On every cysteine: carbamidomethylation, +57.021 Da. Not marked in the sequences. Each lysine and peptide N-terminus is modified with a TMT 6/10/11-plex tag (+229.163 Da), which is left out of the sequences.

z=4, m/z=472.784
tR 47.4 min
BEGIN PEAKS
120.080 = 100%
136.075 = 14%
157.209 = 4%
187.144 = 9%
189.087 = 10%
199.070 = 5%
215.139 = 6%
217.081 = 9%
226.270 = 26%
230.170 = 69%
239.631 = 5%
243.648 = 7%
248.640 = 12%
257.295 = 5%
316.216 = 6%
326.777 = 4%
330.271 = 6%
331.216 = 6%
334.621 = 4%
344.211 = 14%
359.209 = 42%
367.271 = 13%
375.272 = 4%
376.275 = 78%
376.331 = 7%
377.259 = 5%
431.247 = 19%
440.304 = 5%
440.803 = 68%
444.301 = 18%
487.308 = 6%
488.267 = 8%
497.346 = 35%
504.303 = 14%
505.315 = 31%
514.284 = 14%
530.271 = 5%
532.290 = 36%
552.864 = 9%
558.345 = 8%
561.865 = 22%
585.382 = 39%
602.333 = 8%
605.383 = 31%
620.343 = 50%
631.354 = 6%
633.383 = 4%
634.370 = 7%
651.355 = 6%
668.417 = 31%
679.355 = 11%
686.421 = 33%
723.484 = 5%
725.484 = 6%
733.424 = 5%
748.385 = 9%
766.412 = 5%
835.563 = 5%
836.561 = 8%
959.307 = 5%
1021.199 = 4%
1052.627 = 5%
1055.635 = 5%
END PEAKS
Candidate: NSTFSEIFKK (0.99)
Elemental formula: C79[13C]12H145N16[15N]3O23 | Monoisotopic mass: 1887.1074 Da | Backbone bonds with an ion: 9 of 9 | Precursor neutral mass: 1887.107 Da | Residues the ladder does not order: none
What each peak is: Imm-F at 120.080, internal-ST at 189.087, internal-SE-H2O at 199.070, internal-SE at 217.081, whole tag at 230.170, a1 at 316.216, b1 at 344.211, y2++ at 367.271, y1 at 376.275, b2 at 431.247, y3++ at 440.803, y4++ at 497.346, a3 at 504.303, b3-H2O at 514.284, b3 at 532.290, y5-H2O++ at 552.864, y5++ at 561.865, y6++ at 605.383, b4 at 679.355, b5-H2O at 748.385

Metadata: Source organism: Homo sapiens. Enzyme: trypsin. Peptides were fragmented with HCD and the spectra were recorded on Orbitrap Fusion.